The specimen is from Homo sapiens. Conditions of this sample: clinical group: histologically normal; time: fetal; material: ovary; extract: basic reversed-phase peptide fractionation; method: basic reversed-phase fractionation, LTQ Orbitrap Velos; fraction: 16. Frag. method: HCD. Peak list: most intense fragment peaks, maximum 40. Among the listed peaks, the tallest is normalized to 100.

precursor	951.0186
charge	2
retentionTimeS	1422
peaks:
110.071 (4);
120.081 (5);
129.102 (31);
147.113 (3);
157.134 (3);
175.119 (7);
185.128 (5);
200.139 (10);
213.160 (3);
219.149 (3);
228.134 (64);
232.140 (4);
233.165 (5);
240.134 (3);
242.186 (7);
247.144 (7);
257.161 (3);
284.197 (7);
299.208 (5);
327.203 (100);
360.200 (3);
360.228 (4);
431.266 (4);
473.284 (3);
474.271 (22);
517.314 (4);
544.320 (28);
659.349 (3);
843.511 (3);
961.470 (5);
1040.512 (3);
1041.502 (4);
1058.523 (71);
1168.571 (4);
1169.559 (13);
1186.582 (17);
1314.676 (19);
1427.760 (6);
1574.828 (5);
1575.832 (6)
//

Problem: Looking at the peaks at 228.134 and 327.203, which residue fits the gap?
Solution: Gap: 99.069 | Match: valine (V) | Residue mass: 99.068

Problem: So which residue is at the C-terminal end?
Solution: R = arginine.

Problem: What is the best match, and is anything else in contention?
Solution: [Carbamyl]-AIVFIKQPSSQDALQGR (prob. 0.99)

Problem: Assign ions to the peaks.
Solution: {"120.08": "immonium F", "157.13": "int AL-28", "175.12": "y1", "185.13": "int AL", "200.14": "a2", "213.16": "int IV", "219.15": "int VF-28", "228.13": "b2", "232.14": "y2", "242.19": "int IK", "247.14": "int VF", "257.16": "int KQ", "299.21": "a3", "327.20": "b3", "360.20": "y3", "360.23": "int IVF", "473.28": "y4", "474.27": "b4", "517.31": "int FIKQ", "544.32": "y5", "659.35": "y6", "843.51": "b7", "961.47": "y9", "1040.51": "y10-18", "1041.50": "y10-17", "1058.52": "y10", "1168.57": "y11-18", "1169.56": "y11-17", "1186.58": "y11", "1314.68": "y12", "1427.76": "y13", "1574.83": "y14", "1575.83": "y14 isotope"}

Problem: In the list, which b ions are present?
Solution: b2, b3, b4 and b7.

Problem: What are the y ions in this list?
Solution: y1, y2, y3, y4, y5, y6, y9, y10, y11, y12, y13 and y14.

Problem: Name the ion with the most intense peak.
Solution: Assignment for m/z 327.203: b3, i.e. the first 3 residues (AIV), charge 1+.